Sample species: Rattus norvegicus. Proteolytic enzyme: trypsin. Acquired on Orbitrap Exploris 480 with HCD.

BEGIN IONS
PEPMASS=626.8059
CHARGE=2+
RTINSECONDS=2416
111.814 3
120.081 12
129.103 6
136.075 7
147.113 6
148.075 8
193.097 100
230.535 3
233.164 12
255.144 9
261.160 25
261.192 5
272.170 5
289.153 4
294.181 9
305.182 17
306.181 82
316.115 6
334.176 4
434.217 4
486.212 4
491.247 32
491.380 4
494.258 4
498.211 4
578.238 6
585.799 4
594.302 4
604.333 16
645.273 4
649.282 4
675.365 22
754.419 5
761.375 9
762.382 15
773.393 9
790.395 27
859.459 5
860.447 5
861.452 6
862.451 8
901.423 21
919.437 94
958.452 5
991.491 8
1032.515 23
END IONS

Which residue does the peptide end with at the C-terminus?
K, lysine.

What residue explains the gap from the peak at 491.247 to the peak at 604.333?
Observed 113.086, residue mass 113.084, matched to leucine or isoleucine (L/I).

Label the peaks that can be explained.
147.11 → y1+ +K
305.18 → y3+ +SA
491.25 → y5+ +GE
604.33 → y6+ +I
675.37 → y7+ +A
790.40 → y8+ +D
919.44 → y9+ +E
1032.52 → y10+ +I
334.18 → b2+ +(cam)-YI
649.28 → b5+ +EDA
129.10 → y1-H2O+
901.42 → y9-H2O+
193.10 → a1+
306.18 → a2+
316.12 → internal EDA
136.08 → Imm-Y

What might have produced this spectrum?
(cam)-YIEDAIGESAK, fairly confident

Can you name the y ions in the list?
y1, y3, y5, y6, y7, y8, y9 and y10.

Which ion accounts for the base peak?
It is a1+ at m/z 193.097: the first residue (Y), charge 1+, minus CO.

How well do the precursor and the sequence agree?
The deviation from the calculated m/z of 626.8064 is -0.8 ppm.